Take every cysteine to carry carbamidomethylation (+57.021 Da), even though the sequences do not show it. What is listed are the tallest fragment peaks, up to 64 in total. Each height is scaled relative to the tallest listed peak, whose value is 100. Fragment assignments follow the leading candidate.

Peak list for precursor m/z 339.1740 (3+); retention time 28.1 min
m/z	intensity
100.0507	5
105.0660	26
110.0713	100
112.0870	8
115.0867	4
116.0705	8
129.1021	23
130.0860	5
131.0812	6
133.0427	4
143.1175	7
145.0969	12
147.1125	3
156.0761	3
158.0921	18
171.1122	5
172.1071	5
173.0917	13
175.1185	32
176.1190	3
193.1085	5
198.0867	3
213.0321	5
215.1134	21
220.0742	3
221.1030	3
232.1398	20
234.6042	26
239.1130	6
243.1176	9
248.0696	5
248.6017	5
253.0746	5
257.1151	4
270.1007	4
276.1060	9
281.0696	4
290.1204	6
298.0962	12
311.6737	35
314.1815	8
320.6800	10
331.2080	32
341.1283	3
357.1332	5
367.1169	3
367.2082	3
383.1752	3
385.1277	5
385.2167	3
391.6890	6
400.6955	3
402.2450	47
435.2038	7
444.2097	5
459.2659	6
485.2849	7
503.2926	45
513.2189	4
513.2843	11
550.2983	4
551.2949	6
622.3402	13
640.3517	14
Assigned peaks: y1 at 175.1185, y2 at 232.1398, y3 at 331.2080, y4 at 402.2450, y5 at 503.2926, y6 at 640.3517, y6++ at 320.6800, y7++ at 400.6955, y8++ at 444.2097, b4 at 513.2189, b4++ at 257.1151, y1-NH3 at 158.0921, y2-NH3 at 215.1134, y3-NH3 at 314.1815, y4-NH3 at 385.2167, y5-H2O at 485.2849, y6-H2O at 622.3402, y6-H2O++ at 311.6737, y7-H2O++ at 391.6890, y8-H2O++ at 435.2038, b4-NH3++ at 248.6017, internal AV-CO at 143.1175, internal TA-CO at 145.0969, internal AV at 171.1122, internal TA at 173.0917, internal SC-CO at 220.0742, internal HT-H2O at 221.1030, internal HT at 239.1130, internal SC at 248.0696, internal CH-CO at 270.1007, internal CH at 298.0962, internal SCH-H2O at 367.1169, internal SCH at 385.1277, imm. H at 110.0713, imm. R-NH3 at 112.0870, imm. C(cam) at 133.0427
Top candidate: KSCHTAVGR - high
Chemical formula: C40H70N16O13S | Precursor error: -2.7 ppm | Share of listed intensity explained: 72% | Cleavages seen: 8 of 8 | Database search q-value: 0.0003 | Source protein: Serotransferrin (TF, P02787) | Residues: 467-475 | Species: Homo sapiens | Measured neutral mass: 1014.500 Da | Order not fixed by the main ion series: none

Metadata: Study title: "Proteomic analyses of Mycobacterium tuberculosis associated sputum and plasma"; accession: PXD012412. Species listed for the study: Mycobacterium tuberculosis and Homo sapiens. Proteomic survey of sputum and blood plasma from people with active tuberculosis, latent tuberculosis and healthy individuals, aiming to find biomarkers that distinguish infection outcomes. Conditions of this sample: extract: FASP tryptic digest. Proteins were proteolysed with trypsin. Which instrument and fragmentation? Q Exactive and HCD.